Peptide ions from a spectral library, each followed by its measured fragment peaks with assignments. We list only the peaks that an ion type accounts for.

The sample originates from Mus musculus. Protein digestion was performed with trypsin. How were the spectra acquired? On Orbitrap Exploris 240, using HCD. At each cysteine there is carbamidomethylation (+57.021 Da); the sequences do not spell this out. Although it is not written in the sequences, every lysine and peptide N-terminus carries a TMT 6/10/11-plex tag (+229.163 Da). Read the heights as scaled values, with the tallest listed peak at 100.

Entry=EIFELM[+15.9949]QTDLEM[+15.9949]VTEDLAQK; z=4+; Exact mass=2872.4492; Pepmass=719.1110
  120.079=88 (immonium F)
  230.166=95 (cleaved tag)
  376.270=67 (y1)
  472.289=35 (b2)
  487.300=47 (y2-NH3)
  504.326=66 (y2)
  575.362=80 (y3)
  619.352=31 (b3)
  688.444=17 (y4)
  748.396=100 (b4)
  803.469=13 (y5)
  861.478=69 (b5)
  1008.509=18 (b6)
  1033.554=14 (y7)
Confidence in the match: confident

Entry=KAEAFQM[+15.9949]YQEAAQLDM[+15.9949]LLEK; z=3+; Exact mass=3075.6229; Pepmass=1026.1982
  136.074=37 (immonium Y)
  230.166=100 (cleaved tag)
  376.269=70 (y1)
  505.311=39 (y2)
  567.330=91 (b6²⁺)
  618.394=34 (y3)
  640.848=41 (b7²⁺)
  731.476=28 (y4)
  786.406=26 (b9²⁺)
  814.509=22 (y5-CH4SO)
  850.927=34 (b10²⁺)
  858.531=22 (b4)
  886.447=34 (b11²⁺)
  929.535=31 (y6-CH4SO)
  1005.600=23 (b5)
  1042.617=31 (y7-CH4SO)
Confidence in the match: confident

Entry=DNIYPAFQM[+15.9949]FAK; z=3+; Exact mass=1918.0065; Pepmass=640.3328
  120.079=73 (immonium F)
  136.074=44 (immonium Y)
  141.100=8 (internal-PA-CO)
  169.095=18 (internal-PA)
  230.166=19 (cleaved tag)
  276.130=8 (internal-FQ)
  316.160=4 (internal-PAF)
  345.191=7 (b1)
  376.270=32 (y1)
  431.238=6 (a2)
  444.217=6 (internal-PAFQ)
  447.306=48 (y2)
  459.232=38 (b2)
  544.321=40 (a3)
  572.315=100 (b3)
  594.372=53 (y3)
  677.407=31 (y4-CH4SO)
  707.380=20 (a4)
  735.375=99 (b4)
  741.405=10 (y4)
  805.464=8 (y5-CH4SO)
  832.426=11 (b5)
  875.468=13 (a6)
  903.462=41 (b6)
  952.528=4 (y6-CH4SO)
  1022.534=6 (a7)
  1050.527=9 (b7)
Confidence in the match: confident

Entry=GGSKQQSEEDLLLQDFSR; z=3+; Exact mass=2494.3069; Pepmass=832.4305
  120.079=13 (immonium F)
  158.090=11 (y1-NH3)
  175.116=27 (y1)
  230.166=57 (cleaved tag)
  409.213=46 (y3)
  458.779=12 (b5²⁺)
  522.805=15 (b6²⁺)
  524.238=9 (y4)
  566.320=9 (b7²⁺)
  630.843=14 (b8²⁺)
  652.294=11 (y5)
  695.362=10 (b9²⁺)
  752.873=100 (b10²⁺)
  765.377=16 (y6)
  809.413=37 (b11²⁺)
  826.424=9 (precursor-H2O³⁺)
  865.955=26 (b12²⁺)
  878.456=10 (y7)
  991.540=40 (y8)
  1106.563=15 (y9)
  1235.608=10 (y10)
  1236.612=10 (y10 M+1)
  1347.622=15 (y11-NH3)
  1451.675=9 (y12)
  1452.682=10 (y12 M+1)
Confidence in the match: confident

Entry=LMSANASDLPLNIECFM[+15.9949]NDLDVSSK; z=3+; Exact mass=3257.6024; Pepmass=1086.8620
  183.146=10 (internal-LP-CO)
  200.136=3 (internal-LN-CO)
  211.141=11 (internal-LP)
  228.131=5 (internal-LN)
  230.166=14 (cleaved tag)
  325.182=25 (internal-PLN)
  326.166=3 (internal-DLP)
  343.248=6 (b1)
  376.270=14 (y1)
  438.264=4 (internal-LPLN)
  463.301=14 (y2)
  474.287=8 (b2)
  550.331=40 (y3)
  561.318=11 (b3)
  567.301=3 (internal-PLNIE)
  632.355=13 (b4)
  649.398=26 (y4)
  746.395=25 (b5)
  764.422=21 (y5)
  817.430=17 (b6)
  877.505=16 (y6)
  904.463=8 (b7)
  992.533=9 (y7)
  1019.486=100 (b8)
  1089.549=4 (y8-NH3)
  1104.575=6 (a9)
  1106.571=11 (y8)
  1115.543=3 (b9-NH3)
  1132.568=51 (b9)
  1189.603=8 (y9-CH4SO)
  1336.677=4 (y10-CH4SO)
  1342.706=5 (b11)
  1456.747=4 (b12)
  1496.699=4 (y11-CH4SO)
  1625.748=5 (y12-CH4SO)
Confidence in the match: confident

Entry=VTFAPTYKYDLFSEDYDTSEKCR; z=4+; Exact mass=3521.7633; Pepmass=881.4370
  120.079=25 (immonium F)
  136.074=27 (immonium Y)
  175.116=20 (y1)
  221.125=10 (internal-TF-CO)
  230.166=87 (cleaved tag)
  249.119=11 (internal-TF)
  301.239=27 (a1)
  329.233=34 (b1)
  346.702=12 (y3²⁺)
  430.280=27 (b2)
  505.261=100 (y6²⁺)
  549.351=12 (a3)
  577.346=45 (b3)
  620.388=10 (a4)
  644.304=66 (y8²⁺)
  648.382=80 (b4)
  683.899=23 (b8²⁺)
  822.942=63 (b10²⁺)
  846.478=12 (b6)
  877.182=12 (precursor-NH3⁴⁺)
  879.483=14 (b11²⁺)
  939.926=20 (y13²⁺)
  959.117=15 (y19³⁺)
  997.500=17 (internal-PTYKYD)
  1009.514=27 (y6)
  1065.501=10 (y22³⁺)
  1118.563=20 (b15²⁺)
  1257.606=13 (b17²⁺)
  1287.598=16 (y8)
  1438.178=10 (y19²⁺)
  1618.693=14 (y11)
Confidence in the match: confident